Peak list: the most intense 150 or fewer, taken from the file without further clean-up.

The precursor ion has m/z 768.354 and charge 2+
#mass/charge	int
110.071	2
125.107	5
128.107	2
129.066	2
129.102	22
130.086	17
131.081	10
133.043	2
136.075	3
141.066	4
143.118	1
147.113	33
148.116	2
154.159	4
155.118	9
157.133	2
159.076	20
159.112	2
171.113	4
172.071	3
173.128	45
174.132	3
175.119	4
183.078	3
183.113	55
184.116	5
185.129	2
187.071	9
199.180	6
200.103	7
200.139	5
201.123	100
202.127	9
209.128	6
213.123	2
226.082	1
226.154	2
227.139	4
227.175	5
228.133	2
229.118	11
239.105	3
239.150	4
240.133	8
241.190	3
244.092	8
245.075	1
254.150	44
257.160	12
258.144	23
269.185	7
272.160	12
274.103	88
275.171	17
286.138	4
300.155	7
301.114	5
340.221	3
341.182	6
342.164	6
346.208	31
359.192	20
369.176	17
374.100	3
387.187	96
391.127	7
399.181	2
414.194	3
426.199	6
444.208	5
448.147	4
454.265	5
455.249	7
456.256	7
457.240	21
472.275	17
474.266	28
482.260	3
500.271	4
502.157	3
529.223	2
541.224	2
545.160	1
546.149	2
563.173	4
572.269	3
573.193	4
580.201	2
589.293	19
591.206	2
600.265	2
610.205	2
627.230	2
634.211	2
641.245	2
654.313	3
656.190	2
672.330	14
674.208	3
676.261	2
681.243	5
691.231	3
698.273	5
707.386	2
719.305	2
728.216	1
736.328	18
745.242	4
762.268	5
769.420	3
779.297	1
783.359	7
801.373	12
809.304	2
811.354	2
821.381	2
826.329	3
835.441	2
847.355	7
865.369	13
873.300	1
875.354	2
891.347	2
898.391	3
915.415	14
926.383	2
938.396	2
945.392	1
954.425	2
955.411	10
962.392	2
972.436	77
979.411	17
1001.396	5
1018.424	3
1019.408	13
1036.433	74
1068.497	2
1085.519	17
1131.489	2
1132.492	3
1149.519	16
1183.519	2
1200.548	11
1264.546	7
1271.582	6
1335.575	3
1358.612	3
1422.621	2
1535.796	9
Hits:
1. LSADIGNEM(ox)DQAQK [firm]
Molecular formula: C61H102N18O26S
Calculated monoisotopic mass: 1534.6933 Da
Measured neutral mass: 1534.693 Da
Fragment matches:
129.102: y1-H2O
130.086: y1-NH3
131.081: int(SA-CO)
141.066: int(SA-H2O)
143.118: int(IG-CO)
147.113: y1
148.116: y1 iso1
159.076: int(SA)
171.113: int(IG)
172.071: int(GN)
173.128: a2
174.132: a2 iso1
183.113: b2-H2O
184.116: b2-H2O iso1
187.071: int(AD)
200.103: int(QA)
201.123: b2
202.127: b2 iso1
226.082: int(NE-H2O)
229.118: int(DI)
244.092: int(NE)
254.150: b3-H2O
257.160: y2-H2O
258.144: y2-NH3
272.160: b3
274.103: int(SAD)
275.171: y2
286.138: int(DIG)
300.155: int(ADI)
301.114: int(GNE)
346.208: y3
359.192: a4
369.176: b4-H2O
387.187: b4
391.127: int(NEM(ox))
448.147: int(GNEM(ox))
456.256: y4-H2O
457.240: y4-NH3
472.275: a5
474.266: y4
482.260: b5-H2O
500.271: b5
572.269: y5-NH3
589.293: y5
654.313: b7-NH3
672.330: y6-CH4SO
719.305: y6-NH3
736.328: y6
801.373: y7-CH4SO
847.355: y7-H2O
865.369: y7
915.415: y8-CH4SO
962.392: y8-NH3
972.436: y9-CH4SO
979.411: y8
1018.424: y9-H2O
1019.408: y9-NH3
1036.433: y9
1085.519: y10-CH4SO
1132.492: y10-NH3
1149.519: y10
1200.548: y11-CH4SO
1264.546: y11
1271.582: y12-CH4SO
1335.575: y12
1358.612: y13-CH4SO
1422.621: y13

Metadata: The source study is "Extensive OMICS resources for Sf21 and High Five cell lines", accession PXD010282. Species in the dataset: Spodoptera frugiperda and Trichoplusia ni. The sample: strain: Sf21; material: cells; extract: tryptic peptides, high pH reversed-phase prefractionated; method: MaxQuant Andromeda peak list, HCD FTMS. Digestion was done with trypsin. Where isotope peaks gave a fragment's charge, it was converted to its singly charged m/z.